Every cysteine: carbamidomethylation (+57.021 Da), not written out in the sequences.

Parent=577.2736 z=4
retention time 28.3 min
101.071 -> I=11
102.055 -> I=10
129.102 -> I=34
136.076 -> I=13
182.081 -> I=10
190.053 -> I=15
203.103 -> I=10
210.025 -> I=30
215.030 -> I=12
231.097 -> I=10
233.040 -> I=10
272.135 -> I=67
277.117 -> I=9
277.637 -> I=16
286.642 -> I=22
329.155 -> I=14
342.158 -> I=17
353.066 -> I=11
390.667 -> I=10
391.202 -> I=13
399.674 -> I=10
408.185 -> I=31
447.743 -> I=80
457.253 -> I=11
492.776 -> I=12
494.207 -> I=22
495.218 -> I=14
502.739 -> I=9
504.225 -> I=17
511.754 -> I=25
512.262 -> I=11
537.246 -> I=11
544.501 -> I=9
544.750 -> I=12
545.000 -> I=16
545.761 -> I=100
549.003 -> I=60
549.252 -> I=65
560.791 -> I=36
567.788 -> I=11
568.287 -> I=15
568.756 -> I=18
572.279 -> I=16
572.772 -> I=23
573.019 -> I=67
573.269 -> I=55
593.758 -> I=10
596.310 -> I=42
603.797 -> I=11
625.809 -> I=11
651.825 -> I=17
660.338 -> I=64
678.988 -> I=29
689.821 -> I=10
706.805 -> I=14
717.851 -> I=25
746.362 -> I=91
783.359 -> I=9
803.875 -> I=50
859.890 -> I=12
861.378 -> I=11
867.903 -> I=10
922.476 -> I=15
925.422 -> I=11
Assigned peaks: y7^2 447.743, y8^2 512.262, y9^2 560.791, y10^2 596.310, y11^2 660.338, y12^2 717.851, y13^2 746.362, y14^2 803.875, y15^2 867.903, y16^2 925.422, y18^3 678.988, b2 272.135, b3 329.155, b4 457.253, b5 572.279, b5^2 286.642, b7^2 408.185, b9^2 494.207, b11^2 593.758, b13^2 706.805, y11-NH3^2 651.825, b5-H2O^2 277.637, b6-NH3^2 342.158, b7-NH3^2 399.674, precursor-H2O^4 572.772, precursor-NH3^4 573.019, internal-TE-CO 203.103, internal-TE 231.097, imm. Q 101.071, imm. E 102.055, imm. Y 136.076, precursor-NH3^4 iso1 573.269
Peptide candidates:
* RN[Deamidated]GKDQDGDQAPEYRGRTEL | secure, 99%
Mods: deamidation on N2 | Chemical formula: C93H148N32O37 | Precursor error: -1.3 ppm | Share of listed intensity explained: 59% | Protein's organism: Homo sapiens | Stretches of unproven order: R1-N2, Y14-L20

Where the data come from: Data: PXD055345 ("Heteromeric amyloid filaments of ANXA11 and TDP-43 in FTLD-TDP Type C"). The sample was sourced from Homo sapiens. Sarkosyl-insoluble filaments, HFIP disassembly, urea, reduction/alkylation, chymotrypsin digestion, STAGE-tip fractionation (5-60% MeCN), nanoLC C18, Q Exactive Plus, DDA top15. The sample was digested using chymotrypsin. The instrument was Q Exactive Plus, and the fragmentation method was HCD.